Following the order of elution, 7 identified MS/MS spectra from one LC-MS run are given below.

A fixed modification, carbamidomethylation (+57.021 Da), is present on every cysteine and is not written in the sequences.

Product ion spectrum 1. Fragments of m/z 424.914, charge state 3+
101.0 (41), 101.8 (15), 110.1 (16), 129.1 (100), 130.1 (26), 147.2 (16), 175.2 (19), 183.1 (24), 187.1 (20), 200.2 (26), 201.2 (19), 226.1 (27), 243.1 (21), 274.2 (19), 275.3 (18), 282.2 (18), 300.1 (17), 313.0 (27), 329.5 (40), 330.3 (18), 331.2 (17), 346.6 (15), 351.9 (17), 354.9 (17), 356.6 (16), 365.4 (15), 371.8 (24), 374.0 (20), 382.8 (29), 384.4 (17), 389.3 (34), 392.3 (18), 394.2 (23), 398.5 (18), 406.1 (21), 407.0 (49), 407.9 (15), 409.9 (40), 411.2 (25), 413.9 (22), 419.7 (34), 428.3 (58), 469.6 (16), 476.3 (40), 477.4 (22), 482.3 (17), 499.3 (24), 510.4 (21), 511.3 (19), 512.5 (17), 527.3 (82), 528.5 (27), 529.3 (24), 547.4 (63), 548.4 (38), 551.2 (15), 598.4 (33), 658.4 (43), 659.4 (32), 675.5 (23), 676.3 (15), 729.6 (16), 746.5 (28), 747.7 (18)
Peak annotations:
  147.2 y1
  275.3 y2
  389.3 y3
  476.3 y4
  547.4 y5
  274.2 y5++
  675.5 y6
  746.5 y7
  374.0 y7++
  200.2 b2
  428.3 b4
  527.3 b5
  598.4 b6
  129.1 y1-H2O
  183.1 b2-NH3
  282.2 b3-NH3
  411.2 b4-NH3
  510.4 b5-NH3
  101.0 a1 or b2++
  528.5 b5 iso1
Peptide: KAVEVAQASNKK
Match confidence: high, 99%
Lower-ranked matches: none in contention
Modified residues: none; Calculated monoisotopic mass: 1271.7197 Da; Explained intensity: 42%; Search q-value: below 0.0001; Protein's organism: Toxoplasma gondii; Neutral mass: 1271.720 Da

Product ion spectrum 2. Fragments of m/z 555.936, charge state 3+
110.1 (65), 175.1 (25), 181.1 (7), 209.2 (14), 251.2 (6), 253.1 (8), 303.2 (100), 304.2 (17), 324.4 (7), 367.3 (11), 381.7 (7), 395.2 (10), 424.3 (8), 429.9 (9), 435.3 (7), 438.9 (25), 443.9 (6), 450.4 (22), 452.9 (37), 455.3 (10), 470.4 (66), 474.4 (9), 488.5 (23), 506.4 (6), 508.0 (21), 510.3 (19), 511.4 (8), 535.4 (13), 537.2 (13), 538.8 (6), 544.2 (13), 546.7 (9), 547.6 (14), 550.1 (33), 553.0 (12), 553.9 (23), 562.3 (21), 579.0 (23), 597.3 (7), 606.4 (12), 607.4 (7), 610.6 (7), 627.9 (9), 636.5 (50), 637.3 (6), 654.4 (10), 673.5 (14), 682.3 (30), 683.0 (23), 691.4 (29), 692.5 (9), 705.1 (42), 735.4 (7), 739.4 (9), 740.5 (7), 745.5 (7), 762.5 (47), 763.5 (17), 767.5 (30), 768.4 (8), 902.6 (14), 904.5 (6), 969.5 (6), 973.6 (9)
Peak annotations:
  175.1 y1
  303.2 y2
  562.3 y5
  691.4 y6
  762.5 y7
  381.7 y7++
  450.4 y8++
  535.4 y10++
  579.0 y11++
  636.5 y12++
  705.1 y13++
  470.4 y13+++
  508.0 y14+++
  537.2 y15+++
  395.2 b4
  510.3 b5
  597.3 b6
  654.4 b7
  767.5 b8
  904.5 b9
  452.9 b9++
  488.5 b10++
  553.0 b11++
  682.3 b14++
  745.5 y7-NH3
  443.9 b9-H2O++
  673.5 b14-H2O++
  367.3 a4
  550.1 precursor-H2O+++
  110.1 Imm-H
  511.4 b5 iso1
  692.5 y6 iso1
  763.5 y7 iso1
  768.4 b8 iso1
Peptide: GSLHDSGLHAEGSDKR
Match confidence: high, 99%
Lower-ranked matches: none in contention
Modified residues: none; Calculated monoisotopic mass: 1664.7867 Da; Explained intensity: 73%; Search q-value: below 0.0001; Protein's organism: Toxoplasma gondii; Neutral mass: 1664.786 Da

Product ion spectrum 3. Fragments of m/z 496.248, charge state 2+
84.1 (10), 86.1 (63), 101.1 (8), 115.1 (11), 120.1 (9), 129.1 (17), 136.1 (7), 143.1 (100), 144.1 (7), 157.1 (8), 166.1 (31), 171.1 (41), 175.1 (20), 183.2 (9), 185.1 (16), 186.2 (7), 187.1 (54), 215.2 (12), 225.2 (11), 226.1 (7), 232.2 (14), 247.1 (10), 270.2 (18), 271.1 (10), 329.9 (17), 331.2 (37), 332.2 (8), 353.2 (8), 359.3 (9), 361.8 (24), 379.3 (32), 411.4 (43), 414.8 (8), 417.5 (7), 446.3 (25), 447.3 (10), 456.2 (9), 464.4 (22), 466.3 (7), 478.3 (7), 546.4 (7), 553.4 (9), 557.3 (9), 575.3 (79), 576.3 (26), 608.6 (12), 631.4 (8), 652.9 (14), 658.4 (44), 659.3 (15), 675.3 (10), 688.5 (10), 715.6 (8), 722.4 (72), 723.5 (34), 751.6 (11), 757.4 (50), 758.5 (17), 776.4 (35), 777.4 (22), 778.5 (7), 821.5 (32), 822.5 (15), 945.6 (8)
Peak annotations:
  175.1 y1
  232.2 y2
  331.2 y3
  446.3 y4
  575.3 y5
  722.4 y6
  361.8 y6++
  821.5 y7
  411.4 y7++
  171.1 b2
  270.2 b3
  546.4 b5
  157.1 y1-H2O
  215.2 y2-NH3
  557.3 y5-H2O
  143.1 a2
  86.1 Imm-L/I
  447.3 y4 iso1
  576.3 y5 iso1
  723.5 y6 iso1
  822.5 y7 iso1
Peptide: GIVM(ox)EDVGR
Match confidence: high, 99%
Lower-ranked matches: none in contention
Modified residues: oxidation on M4; Calculated monoisotopic mass: 990.4804 Da; Explained intensity: 52%; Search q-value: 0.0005; Protein's organism: Toxoplasma gondii; Neutral mass: 990.481 Da

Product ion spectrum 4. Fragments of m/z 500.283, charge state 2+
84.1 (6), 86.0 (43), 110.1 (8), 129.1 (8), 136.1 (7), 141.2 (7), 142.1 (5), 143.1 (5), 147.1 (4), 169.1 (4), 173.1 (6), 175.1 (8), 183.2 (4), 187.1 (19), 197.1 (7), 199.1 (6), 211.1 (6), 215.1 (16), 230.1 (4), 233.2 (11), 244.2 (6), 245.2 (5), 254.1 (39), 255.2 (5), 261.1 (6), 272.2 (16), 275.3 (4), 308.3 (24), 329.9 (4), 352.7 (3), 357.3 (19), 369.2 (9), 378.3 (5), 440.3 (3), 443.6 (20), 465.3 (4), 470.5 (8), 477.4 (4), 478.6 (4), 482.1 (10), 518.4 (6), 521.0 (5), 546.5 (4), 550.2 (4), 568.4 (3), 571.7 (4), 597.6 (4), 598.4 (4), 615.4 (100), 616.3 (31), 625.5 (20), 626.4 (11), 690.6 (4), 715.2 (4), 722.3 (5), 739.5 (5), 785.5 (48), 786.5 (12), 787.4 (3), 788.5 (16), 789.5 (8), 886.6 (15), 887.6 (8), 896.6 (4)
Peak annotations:
  175.1 y1
  518.4 y5
  615.4 y6
  308.3 y6++
  785.5 y8
  886.6 y9
  215.1 b2
  272.2 b3
  197.1 b2-H2O
  254.1 b3-H2O
  187.1 a2
  244.2 a3
  357.3 a4
  568.4 a6
  616.3 y6 iso1
  786.5 y8 iso1
  887.6 y9 iso1
Peptide: LTGLPNGTAR
Match confidence: high, 99%
Lower-ranked matches: none in contention
Modified residues: none; Calculated monoisotopic mass: 998.5509 Da; Explained intensity: 53%; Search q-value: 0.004; Protein's organism: Toxoplasma gondii; Neutral mass: 998.551 Da

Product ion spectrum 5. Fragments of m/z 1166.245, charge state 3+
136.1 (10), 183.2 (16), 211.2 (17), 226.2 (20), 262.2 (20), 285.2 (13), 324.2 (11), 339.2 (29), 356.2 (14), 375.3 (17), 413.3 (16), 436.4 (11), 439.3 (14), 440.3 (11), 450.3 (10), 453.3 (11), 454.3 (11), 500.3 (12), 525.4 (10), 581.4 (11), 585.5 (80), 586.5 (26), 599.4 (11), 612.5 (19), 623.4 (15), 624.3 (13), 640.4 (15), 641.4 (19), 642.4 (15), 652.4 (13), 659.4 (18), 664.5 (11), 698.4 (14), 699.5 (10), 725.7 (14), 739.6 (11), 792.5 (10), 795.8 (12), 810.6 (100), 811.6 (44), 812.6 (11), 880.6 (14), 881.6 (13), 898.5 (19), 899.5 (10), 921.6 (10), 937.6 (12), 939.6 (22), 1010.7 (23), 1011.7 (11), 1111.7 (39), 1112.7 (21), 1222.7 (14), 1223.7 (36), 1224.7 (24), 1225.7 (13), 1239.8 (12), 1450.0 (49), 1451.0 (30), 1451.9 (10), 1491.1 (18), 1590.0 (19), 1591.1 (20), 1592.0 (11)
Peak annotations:
  262.2 y2
  375.3 y3
  585.5 y5
  810.6 y7
  939.6 y8
  1010.7 y9
  1111.7 y10
  1239.8 y11
  1450.0 y13
  725.7 y13++
  659.4 b7
  898.5 b10
  792.5 y7-H2O
  921.6 y8-H2O
  1222.7 y11-NH3
  356.2 b4-H2O
  453.3 b5-H2O
  454.3 b5-NH3
  641.4 b7-H2O
  136.1 Imm-Y
  586.5 y5 iso1
  811.6 y7 iso1
  899.5 b10 iso1
  1011.7 y9 iso1
  1112.7 y10 iso1
  1451.0 y13 iso1
Peptide: ANTSPSTPAAPISDSVVYCEPLQTAEPQPLLDK
Match confidence: fairly high, 90%
Lower-ranked matches: none in contention
Modified residues: only the fixed ones; Calculated monoisotopic mass: 3495.7079 Da; Explained intensity: 54%; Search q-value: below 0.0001; Protein's organism: Toxoplasma gondii; Neutral mass: 3495.713 Da

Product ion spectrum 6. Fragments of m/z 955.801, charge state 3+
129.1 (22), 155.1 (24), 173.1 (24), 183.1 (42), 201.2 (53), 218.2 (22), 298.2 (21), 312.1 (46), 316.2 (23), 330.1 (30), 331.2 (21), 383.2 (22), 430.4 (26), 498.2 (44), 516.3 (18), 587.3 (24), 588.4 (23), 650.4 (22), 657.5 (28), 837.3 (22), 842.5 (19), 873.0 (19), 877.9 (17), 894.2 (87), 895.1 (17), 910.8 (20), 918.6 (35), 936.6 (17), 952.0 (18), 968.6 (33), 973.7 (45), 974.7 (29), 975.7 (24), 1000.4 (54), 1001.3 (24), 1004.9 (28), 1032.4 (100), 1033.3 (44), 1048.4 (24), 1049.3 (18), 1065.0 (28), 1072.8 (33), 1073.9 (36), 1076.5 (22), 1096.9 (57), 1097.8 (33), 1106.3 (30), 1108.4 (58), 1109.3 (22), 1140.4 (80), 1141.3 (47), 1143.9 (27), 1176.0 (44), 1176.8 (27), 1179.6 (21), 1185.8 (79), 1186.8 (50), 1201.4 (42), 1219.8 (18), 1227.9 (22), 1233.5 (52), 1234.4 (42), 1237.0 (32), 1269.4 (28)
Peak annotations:
  218.2 y2
  430.4 y4
  918.6 y8
  1185.8 y11
  657.5 y12++
  837.3 y15++
  910.8 y16++
  1032.4 y19++
  1096.9 y20++
  1140.4 y21++
  1176.0 y22++
  1233.5 y23++
  201.2 b2
  330.1 b3
  516.3 b5
  587.3 b6
  129.1 y1-H2O
  183.1 b2-H2O
  312.1 b3-H2O
  383.2 b4-H2O
  498.2 b5-H2O
  842.5 b9-H2O
  173.1 a2
  1186.8 y11 iso1
Peptide: EAEADASEGADM(ox)LM(ox)VKPGLPYLDVLAK
Match confidence: high, 99%
Lower-ranked matches: none in contention
Modified residues: oxidation on M12 and oxidation on M14; Calculated monoisotopic mass: 2864.3824 Da; Explained intensity: 44%; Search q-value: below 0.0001; Protein's organism: Toxoplasma gondii; Neutral mass: 2864.381 Da

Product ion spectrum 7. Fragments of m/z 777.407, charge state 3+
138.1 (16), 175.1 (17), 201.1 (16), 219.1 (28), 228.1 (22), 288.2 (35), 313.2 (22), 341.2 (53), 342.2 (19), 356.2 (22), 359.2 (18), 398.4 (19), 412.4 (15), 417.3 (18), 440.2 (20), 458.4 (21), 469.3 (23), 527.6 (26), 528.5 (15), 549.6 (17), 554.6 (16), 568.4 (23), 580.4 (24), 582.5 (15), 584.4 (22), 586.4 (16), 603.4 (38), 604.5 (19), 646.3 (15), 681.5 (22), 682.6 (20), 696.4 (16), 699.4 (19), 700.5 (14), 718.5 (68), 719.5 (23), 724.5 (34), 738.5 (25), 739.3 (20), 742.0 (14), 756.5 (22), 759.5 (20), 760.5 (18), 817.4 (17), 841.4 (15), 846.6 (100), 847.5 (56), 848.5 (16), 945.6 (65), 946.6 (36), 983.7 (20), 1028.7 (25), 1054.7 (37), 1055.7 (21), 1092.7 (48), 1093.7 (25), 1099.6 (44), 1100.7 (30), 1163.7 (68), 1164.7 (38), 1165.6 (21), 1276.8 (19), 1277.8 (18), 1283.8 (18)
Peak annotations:
  175.1 y1
  417.3 y3
  603.4 y5
  718.5 y6
  846.6 y7
  945.6 y8
  1092.7 y9
  1163.7 y10
  582.5 y10++
  1276.8 y11
  201.1 b2
  359.2 b4
  458.4 b5
  586.4 b6
  699.4 b7
  756.5 b8
  983.7 b10
  1054.7 b11
  584.4 b12++
  341.2 b4-H2O
  568.4 b6-H2O
  681.5 b7-H2O
  288.2 b3 or y2
  738.5 y13++ or b8-H2O
  604.5 y5 iso1
  719.5 y6 iso1
  847.5 y7 iso1
  946.6 y8 iso1
  1055.7 b11 iso1
  1093.7 y9 iso1
  1164.7 y10 iso1
  1277.8 y11 iso1
Peptide: EASAVQLGVQAIAM(ox)VQDSVELR
Match confidence: high, 99%
Lower-ranked matches: none in contention
Modified residues: oxidation on M14; Calculated monoisotopic mass: 2329.1948 Da; Explained intensity: 61%; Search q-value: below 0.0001; Protein's organism: Toxoplasma gondii; Neutral mass: 2329.199 Da

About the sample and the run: Sample from Toxoplasma gondii. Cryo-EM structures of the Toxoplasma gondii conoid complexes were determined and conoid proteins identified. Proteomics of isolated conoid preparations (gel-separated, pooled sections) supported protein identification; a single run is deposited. Digestion enzyme: trypsin. Mass spectrometer: Orbitrap Eclipse. Fragment m/z values are accurate only to about 0.5.